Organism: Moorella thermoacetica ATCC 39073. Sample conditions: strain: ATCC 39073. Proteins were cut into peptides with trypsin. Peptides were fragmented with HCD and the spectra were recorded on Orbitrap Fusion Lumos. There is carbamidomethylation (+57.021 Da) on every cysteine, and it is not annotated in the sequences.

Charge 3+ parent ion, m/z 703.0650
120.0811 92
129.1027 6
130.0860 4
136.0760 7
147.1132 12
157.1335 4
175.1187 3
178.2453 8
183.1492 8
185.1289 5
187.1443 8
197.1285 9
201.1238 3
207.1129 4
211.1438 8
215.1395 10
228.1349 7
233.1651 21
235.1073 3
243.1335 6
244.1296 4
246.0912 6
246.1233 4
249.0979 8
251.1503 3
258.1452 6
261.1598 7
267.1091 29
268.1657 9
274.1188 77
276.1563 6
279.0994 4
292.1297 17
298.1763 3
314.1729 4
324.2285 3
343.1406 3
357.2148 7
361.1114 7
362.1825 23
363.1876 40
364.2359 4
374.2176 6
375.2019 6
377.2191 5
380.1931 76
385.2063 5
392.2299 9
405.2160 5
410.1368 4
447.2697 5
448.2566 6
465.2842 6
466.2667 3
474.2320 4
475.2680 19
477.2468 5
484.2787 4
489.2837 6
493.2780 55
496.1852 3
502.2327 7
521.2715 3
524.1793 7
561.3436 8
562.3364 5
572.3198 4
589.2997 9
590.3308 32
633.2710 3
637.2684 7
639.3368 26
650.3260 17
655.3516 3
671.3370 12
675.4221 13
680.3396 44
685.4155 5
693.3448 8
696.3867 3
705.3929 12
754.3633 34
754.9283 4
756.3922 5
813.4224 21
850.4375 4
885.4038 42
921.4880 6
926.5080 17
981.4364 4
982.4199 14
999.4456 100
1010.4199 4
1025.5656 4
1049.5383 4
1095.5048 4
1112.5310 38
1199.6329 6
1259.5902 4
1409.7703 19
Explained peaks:
y1: 147.11
y7: 655.35
y8: 756.39
y9: 813.42
y10: 926.51
y11: 1025.57
y13: 1199.63
y15: 1409.77
y15++: 705.39
y16++: 754.93
b2: 215.14
b4: 357.21
y1-H2O: 129.10
y1-NH3: 130.09
y15-H2O++: 696.39
b2-H2O: 197.13
b3-H2O: 268.17
a2: 187.14
Candidates, best first:
1. ITAALEVPLSSVIGTGGSLGHK, probability 90%
PTMs: none
Calculated mass: 2106.1685 Da
Precursor error: +2.2 ppm
Explained intensity: 12%
Backbone bonds with an ion: 11 of 21
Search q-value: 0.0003
Likely also present: GSFLNMDYLSEK, charge 2, m/z 702.33; its peaks: y2 276.16, b3 292.13, y3 363.19, b4 405.22, y5 639.34, y6 754.36, y7 885.40, y8 999.45, y9 1112.53